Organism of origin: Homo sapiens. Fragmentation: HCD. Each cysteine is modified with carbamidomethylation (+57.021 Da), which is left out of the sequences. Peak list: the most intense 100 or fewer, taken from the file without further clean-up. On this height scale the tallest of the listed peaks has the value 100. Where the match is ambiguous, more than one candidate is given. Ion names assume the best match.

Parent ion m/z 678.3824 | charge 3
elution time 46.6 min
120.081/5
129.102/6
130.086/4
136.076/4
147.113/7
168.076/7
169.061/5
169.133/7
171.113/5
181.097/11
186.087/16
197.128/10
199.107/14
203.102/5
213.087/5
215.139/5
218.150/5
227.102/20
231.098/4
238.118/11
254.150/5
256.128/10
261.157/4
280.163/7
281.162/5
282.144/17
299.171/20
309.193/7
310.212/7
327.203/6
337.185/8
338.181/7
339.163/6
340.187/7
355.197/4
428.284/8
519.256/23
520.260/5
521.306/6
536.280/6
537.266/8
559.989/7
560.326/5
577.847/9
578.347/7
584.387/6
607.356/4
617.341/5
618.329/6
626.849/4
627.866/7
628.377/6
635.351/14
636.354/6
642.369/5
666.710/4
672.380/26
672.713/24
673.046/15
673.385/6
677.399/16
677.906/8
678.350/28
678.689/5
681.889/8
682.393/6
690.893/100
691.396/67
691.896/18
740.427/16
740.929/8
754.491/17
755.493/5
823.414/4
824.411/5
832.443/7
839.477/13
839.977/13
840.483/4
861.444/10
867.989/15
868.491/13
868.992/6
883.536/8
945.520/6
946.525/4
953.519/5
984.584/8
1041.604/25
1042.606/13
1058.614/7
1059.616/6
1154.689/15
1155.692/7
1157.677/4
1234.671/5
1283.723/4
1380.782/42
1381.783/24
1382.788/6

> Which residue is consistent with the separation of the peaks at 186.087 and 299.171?
Gap: 113.084 | Match: leucine or isoleucine (L/I) | Residue mass: 113.084

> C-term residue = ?
Lysine, i.e. K.

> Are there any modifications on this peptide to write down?
No modification to report.

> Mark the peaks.
690.893,y(13) 2+
691.396,y(13) 2+ iso1
1380.782,y(13)
672.380,precursor-H2O 3+
1041.604,y(10)
1381.783,y(13) iso1
672.713,precursor-H2O 3+ iso1
227.102,PE internal
299.171,b(3)
691.896,y(13) 2+ iso2
754.491,y(7)
282.144,b(3)-NH3
186.087,b(2)
740.427,y(14) 2+
673.046,precursor-H2O 3+ iso2
867.989,y(17) 2+
1154.689,y(11)
199.107,PT internal
635.351,b(7)-H2O
839.977,y(16) 2+ iso1
1042.606,y(10) iso1
868.491,y(17) 2+ iso1
839.477,y(16) 2+
181.097,PT-H2O internal
238.118,GPT-H2O internal
256.128,GPT internal
197.128,VP internal
861.444,b(9)-H2O
577.847,y(11) 2+
681.889,y(13)-H2O 2+
428.284,y(4)
984.584,y(9)
883.536,y(8)
740.929,y(14) 2+ iso1
537.266,b(6)-NH3
168.076,b(2)-H2O
340.187,PEL internal
338.181,b(4)-H2O
1155.692,y(11) iso1
169.133,VP-CO internal
147.113,y(1)
578.347,y(11) 2+ iso1
868.992,y(17) 2+ iso2
682.393,y(13)-H2O 2+ iso1
1382.788,y(13) iso2
339.163,b(4)-NH3
673.385,precursor-H2O 3+ iso3
536.280,b(6)-H2O
129.102,y(1)-H2O
584.387,y(5)
521.306,y(10) 2+
636.354,b(7)-H2O iso1
281.162,b(3)-H2O
169.061,b(2)-NH3
642.369,y(12) 2+
755.493,y(7) iso1
218.150,y(2)
171.113,GL internal
213.087,TE-H2O internal
203.102,TE-CO internal
840.483,y(16) 2+ iso2
355.197,GPTV internal
231.098,TE internal
130.086,y(1)-NH3
1283.723,y(12)

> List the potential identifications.
QGLGPTVPELGTEGLRPLAK (0.99)

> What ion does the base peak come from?
m/z 690.893 corresponds to y(13) 2+, i.e. the last 13 residues (PELGTEGLRPLAK), charge 2+.

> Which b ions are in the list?
b2 and b3.

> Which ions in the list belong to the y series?
y1, y2, y4, y5, y7, y8, y9, y10, y11, y12, y13, y14, y16 and y17.